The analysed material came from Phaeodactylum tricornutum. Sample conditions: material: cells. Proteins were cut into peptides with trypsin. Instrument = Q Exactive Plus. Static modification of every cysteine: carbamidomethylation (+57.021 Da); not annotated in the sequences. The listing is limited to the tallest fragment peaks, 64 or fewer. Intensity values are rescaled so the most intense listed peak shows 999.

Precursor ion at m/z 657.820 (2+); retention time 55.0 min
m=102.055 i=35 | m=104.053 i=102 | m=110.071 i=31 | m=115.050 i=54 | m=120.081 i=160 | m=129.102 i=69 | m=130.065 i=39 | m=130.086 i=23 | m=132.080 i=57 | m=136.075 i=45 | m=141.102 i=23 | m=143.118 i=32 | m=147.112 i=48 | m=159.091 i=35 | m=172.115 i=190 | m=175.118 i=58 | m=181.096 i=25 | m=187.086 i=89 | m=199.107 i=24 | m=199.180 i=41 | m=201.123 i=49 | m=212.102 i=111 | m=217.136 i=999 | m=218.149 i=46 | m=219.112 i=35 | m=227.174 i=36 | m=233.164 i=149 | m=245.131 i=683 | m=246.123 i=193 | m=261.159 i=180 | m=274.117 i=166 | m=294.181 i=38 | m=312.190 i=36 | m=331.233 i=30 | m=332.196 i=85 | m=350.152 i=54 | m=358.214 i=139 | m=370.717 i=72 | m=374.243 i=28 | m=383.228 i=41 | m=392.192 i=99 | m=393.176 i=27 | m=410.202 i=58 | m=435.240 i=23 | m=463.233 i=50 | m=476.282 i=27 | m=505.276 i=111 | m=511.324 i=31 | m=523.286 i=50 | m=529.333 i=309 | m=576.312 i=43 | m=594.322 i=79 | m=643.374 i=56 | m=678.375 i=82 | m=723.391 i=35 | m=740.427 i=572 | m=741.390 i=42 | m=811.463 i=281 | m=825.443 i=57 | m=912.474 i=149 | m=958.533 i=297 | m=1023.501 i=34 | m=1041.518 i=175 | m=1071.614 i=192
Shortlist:
* SWESFTTSLTR (0.99)
PTMs: none
Elemental formula: C58H87N15O20
Monoisotopic mass: 1313.6252 Da
Explained intensity: 16%
Bonds covered: 6 of 10
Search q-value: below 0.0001
Source protein: Uncharacterized protein (PHATR_46709, B5Y3J3)
Protein positions: 353-363
Peak identities:
  175.12 y1
  476.28 y4
  678.38 y6
  825.44 y7
  912.47 y8
  1041.52 y9
  274.12 b2
  1023.50 y9-H2O
  246.12 a2
  102.06 E immonium
  120.08 F immonium
  159.09 W immonium
Another precursor seems to contribute: MIIFAPNPTIAK/2 at m/z 658.38, with y1 147.11, y2 218.15, b2 245.13, y3 331.23, b3 358.21, y5 529.33, y6 643.37, y7 740.43, y8 811.46, y9 958.53, y10 1071.61